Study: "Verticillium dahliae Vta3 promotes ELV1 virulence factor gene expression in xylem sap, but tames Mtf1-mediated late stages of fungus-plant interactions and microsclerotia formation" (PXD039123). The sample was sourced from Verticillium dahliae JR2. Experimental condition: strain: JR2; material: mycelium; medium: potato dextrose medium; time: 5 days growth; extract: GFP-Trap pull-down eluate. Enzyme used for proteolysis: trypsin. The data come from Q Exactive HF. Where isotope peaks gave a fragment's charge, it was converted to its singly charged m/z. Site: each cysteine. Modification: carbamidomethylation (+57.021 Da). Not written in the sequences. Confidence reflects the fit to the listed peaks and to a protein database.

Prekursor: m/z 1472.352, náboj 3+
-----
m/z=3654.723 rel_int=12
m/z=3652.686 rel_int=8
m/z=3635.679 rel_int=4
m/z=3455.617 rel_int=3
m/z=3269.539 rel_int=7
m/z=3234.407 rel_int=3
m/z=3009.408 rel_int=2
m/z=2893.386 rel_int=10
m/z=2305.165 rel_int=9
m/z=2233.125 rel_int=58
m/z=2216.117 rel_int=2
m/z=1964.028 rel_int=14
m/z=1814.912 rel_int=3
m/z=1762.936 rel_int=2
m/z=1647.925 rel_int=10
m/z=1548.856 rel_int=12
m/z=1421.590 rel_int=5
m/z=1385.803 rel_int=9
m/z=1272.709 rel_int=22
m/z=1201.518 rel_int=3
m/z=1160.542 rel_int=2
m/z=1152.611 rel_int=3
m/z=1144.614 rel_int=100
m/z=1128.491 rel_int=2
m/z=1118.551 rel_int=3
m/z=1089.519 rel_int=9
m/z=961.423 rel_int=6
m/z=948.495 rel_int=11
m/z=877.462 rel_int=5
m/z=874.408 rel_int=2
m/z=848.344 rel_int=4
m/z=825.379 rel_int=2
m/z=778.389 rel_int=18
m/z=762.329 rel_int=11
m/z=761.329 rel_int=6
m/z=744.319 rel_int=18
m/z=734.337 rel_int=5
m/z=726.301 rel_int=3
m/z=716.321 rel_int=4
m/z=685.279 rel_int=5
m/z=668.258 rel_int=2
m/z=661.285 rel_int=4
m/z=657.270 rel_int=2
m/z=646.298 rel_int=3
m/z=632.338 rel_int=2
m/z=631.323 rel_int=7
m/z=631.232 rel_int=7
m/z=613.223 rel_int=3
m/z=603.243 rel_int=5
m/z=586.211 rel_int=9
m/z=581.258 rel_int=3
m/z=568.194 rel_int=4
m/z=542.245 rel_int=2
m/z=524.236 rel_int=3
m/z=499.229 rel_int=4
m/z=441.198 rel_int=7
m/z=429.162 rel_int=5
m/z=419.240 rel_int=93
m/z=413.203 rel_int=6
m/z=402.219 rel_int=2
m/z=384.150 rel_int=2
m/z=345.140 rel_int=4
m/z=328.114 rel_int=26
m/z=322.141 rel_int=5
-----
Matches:
1) GYTPDDLPTWNFDGSSTEQAPGDNSDVYLKPVAVFPDPFR | 0.90
Molecular formula: C200H284N48O66
Theoretical neutral mass: 4414.0342 Da
Share of listed intensity explained: 79%
Bonds covered: 17 of 39
Protein: Glutamine synthetase (BJF96_g1685, A0A2J8CCT8)
Location: 50-89
Neutral mass: 4414.034 Da
Order not shown by the fragments: G1-T3, P4-L7, P8-T9, N11-D13, G14-A20, P21-D23, N24-D26, P31-V32, P36-D37, P38-R40
Fragment annotation:
-----
m/z=3654.723 rel_int=12 ion=?
m/z=3652.686 rel_int=8 ion=?
m/z=3635.679 rel_int=4 ion=y33-H2O
m/z=3455.617 rel_int=3 ion=y31
m/z=3269.539 rel_int=7 ion=y30
m/z=3234.407 rel_int=3 ion=?
m/z=3009.408 rel_int=2 ion=?
m/z=2893.386 rel_int=10 ion=y27
m/z=2305.165 rel_int=9 ion=?
m/z=2233.125 rel_int=58 ion=y20
m/z=2216.117 rel_int=2 ion=y20-NH3
m/z=1964.028 rel_int=14 ion=y17
m/z=1814.912 rel_int=3 ion=?
m/z=1762.936 rel_int=2 ion=?
m/z=1647.925 rel_int=10 ion=y14
m/z=1548.856 rel_int=12 ion=y13
m/z=1421.590 rel_int=5 ion=?
m/z=1385.803 rel_int=9 ion=y12
m/z=1272.709 rel_int=22 ion=y11
m/z=1201.518 rel_int=3 ion=?
m/z=1160.542 rel_int=2 ion=?
m/z=1152.611 rel_int=3 ion=?
m/z=1144.614 rel_int=100 ion=y10
m/z=1128.491 rel_int=2 ion=b10-H2O
m/z=1118.551 rel_int=3 ion=?
m/z=1089.519 rel_int=9 ion=?
m/z=961.423 rel_int=6 ion=?
m/z=948.495 rel_int=11 ion=y8
m/z=877.462 rel_int=5 ion=y7
m/z=874.408 rel_int=2 ion=?
m/z=848.344 rel_int=4 ion=?
m/z=825.379 rel_int=2 ion=?
m/z=778.389 rel_int=18 ion=y6
m/z=762.329 rel_int=11 ion=b7
m/z=761.329 rel_int=6 ion=int. PTWNFD
m/z=744.319 rel_int=18 ion=b7-H2O
m/z=734.337 rel_int=5 ion=a7
m/z=726.301 rel_int=3 ion=?
m/z=716.321 rel_int=4 ion=?
m/z=685.279 rel_int=5 ion=?
m/z=668.258 rel_int=2 ion=?
m/z=661.285 rel_int=4 ion=?
m/z=657.270 rel_int=2 ion=?
m/z=646.298 rel_int=3 ion=int. PTWNF
m/z=632.338 rel_int=2 ion=?
m/z=631.323 rel_int=7 ion=y5
m/z=631.232 rel_int=7 ion=b6-H2O
m/z=613.223 rel_int=3 ion=?
m/z=603.243 rel_int=5 ion=?
m/z=586.211 rel_int=9 ion=int. PGDNSD
m/z=581.258 rel_int=3 ion=?
m/z=568.194 rel_int=4 ion=?
m/z=542.245 rel_int=2 ion=?
m/z=524.236 rel_int=3 ion=?
m/z=499.229 rel_int=4 ion=int. PTWN
m/z=441.198 rel_int=7 ion=int. PDDL
m/z=429.162 rel_int=5 ion=int. TPDD
m/z=419.240 rel_int=93 ion=y3
m/z=413.203 rel_int=6 ion=?
m/z=402.219 rel_int=2 ion=?
m/z=384.150 rel_int=2 ion=int. PGDN
m/z=345.140 rel_int=4 ion=?
m/z=328.114 rel_int=26 ion=int. PDD
m/z=322.141 rel_int=5 ion=b3
-----